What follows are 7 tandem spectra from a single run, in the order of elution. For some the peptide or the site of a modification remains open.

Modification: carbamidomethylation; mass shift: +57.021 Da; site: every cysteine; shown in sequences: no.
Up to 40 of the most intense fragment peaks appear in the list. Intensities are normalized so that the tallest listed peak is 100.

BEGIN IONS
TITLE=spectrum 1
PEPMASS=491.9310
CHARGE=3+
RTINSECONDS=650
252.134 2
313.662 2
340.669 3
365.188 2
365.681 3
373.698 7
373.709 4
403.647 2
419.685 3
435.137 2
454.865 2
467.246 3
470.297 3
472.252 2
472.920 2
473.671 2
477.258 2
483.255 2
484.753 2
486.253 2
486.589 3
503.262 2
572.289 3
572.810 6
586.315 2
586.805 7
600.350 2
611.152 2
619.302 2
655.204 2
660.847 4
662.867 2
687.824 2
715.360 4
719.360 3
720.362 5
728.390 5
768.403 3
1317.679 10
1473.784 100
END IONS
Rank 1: RTVLEESRAEQR
Reliability: 0.90
Matched intensity: 62% | Backbone bonds with an ion: 4 of 11 | Precursor neutral mass: 1472.771 Da
Fragment matches: 1473.784 precursor, 1317.679 y11, 373.698 y6 2+, 728.390 b6, 486.589 precursor-NH3 3+ isotope, 586.315 b10 2+, 477.258 b8-H2O 2+, 365.188 y6-NH3 2+, 486.253 precursor-NH3 3+, 503.262 y4, 252.134 y4 2+

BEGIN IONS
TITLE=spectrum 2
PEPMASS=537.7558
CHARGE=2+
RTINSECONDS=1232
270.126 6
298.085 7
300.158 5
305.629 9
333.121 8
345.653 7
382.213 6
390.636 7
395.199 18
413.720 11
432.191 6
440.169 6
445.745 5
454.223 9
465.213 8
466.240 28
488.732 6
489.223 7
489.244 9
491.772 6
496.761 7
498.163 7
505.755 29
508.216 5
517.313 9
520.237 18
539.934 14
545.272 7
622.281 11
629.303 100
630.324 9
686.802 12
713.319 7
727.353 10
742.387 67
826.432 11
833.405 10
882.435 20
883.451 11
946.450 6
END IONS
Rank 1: GAGM[Oxidation]LYAGYR
Reliability: 0.99
Matched intensity: 50% | Backbone bonds with an ion: 5 of 9 | Precursor neutral mass: 1073.497 Da
Fragment matches: 629.303 y5, 742.387 y6, 505.755 precursor-CH4SO 2+, 466.240 y4, 395.199 y3, 333.121 b4, 465.213 y8-NH3 2+, 545.272 b6-CH4SO, 946.450 y8

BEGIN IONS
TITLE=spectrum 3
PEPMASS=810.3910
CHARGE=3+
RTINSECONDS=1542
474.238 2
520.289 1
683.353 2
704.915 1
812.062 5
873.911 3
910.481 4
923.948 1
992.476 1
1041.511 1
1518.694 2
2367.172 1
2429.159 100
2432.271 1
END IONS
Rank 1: SLM[Oxidation]VHVGGDNYSDKPEPLGGGGAR
Reliability: 0.60
Precursor neutral mass: 2428.151 Da
Fragment matches: 2429.159 precursor, 910.481 y10, 873.911 y18 2+, 683.353 b6, 474.238 y6, 1041.511 y21 2+, 520.289 b5-CH4SO

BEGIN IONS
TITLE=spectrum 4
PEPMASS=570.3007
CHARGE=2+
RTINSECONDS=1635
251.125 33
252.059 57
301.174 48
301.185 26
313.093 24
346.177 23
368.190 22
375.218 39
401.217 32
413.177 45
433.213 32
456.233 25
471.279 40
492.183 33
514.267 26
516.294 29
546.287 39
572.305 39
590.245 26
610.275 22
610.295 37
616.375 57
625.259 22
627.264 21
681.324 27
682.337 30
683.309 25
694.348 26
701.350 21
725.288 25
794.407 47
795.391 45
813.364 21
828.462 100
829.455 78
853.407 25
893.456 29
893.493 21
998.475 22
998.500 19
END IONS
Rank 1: M[Oxidation]VVLATGGYGR
Reliability: 0.90
Matched intensity: 12% | Backbone bonds with an ion: 4 of 10 | Precursor neutral mass: 1138.587 Da
Fragment matches: 794.407 y8, 610.295 y6, 681.324 y7, 346.177 b3, 893.493 y9

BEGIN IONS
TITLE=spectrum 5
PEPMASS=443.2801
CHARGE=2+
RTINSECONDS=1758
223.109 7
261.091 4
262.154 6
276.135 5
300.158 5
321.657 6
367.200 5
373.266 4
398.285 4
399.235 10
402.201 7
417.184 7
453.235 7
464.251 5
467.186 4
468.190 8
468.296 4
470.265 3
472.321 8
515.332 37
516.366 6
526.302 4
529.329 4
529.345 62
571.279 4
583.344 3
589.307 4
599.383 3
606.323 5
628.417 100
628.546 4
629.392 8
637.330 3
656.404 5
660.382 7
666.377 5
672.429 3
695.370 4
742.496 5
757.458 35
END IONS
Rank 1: SGIVGVVVR
Reliability: 0.90
Matched intensity: 41% | Backbone bonds with an ion: 3 of 8 | Precursor neutral mass: 884.546 Da
Fragment matches: 628.417 y6, 529.345 y5, 472.321 y4

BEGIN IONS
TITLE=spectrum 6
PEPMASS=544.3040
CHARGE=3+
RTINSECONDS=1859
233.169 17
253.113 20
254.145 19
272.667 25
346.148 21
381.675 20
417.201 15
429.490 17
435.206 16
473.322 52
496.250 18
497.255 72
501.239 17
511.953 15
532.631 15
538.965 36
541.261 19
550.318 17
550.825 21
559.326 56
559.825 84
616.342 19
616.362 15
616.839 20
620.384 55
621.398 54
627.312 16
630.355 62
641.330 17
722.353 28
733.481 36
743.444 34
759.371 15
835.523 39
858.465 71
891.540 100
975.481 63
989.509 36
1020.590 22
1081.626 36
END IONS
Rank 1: QAVTNPEGTLFAVKR
Reliability: 0.99
Matched intensity: 32% | Backbone bonds with an ion: 7 of 14 | Precursor neutral mass: 1629.890 Da
Fragment matches: 891.540 y8, 559.326 y10 2+, 620.384 y5, 473.322 y4, 733.481 y6, 722.353 b7-H2O, 1020.590 y9, 616.839 y11 2+ isotope, 616.342 y11 2+, 496.250 b5-H2O, 550.318 y10-H2O 2+

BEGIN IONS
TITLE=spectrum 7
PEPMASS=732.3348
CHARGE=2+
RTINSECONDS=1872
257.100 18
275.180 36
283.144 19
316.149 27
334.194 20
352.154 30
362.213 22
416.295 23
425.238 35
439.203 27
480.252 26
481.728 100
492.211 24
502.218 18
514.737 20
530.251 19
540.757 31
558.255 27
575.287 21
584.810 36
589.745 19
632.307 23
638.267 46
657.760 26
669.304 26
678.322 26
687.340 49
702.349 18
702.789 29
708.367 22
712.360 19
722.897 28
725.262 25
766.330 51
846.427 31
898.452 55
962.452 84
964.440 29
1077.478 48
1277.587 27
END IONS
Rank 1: DASIDPVGACVGM[Oxidation]R
Reliability: 0.90
Matched intensity: 39% | Backbone bonds with an ion: 5 of 13 | Precursor neutral mass: 1462.655 Da
Fragment matches: 481.728 y9 2+, 962.452 y9, 898.452 y9-CH4SO, 766.330 y7, 1077.478 y10, 638.267 y5, 425.238 IDPV internal, 316.149 SID internal, 1277.587 y12, 502.218 b5

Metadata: The biological material was derived from Brucella abortus. Experimental condition: material: cell lysate; extract: Strep-tag affinity pull-down of MpcA (MagStrep XT beads). enzyme=trypsin. MS used: timsTOF Pro.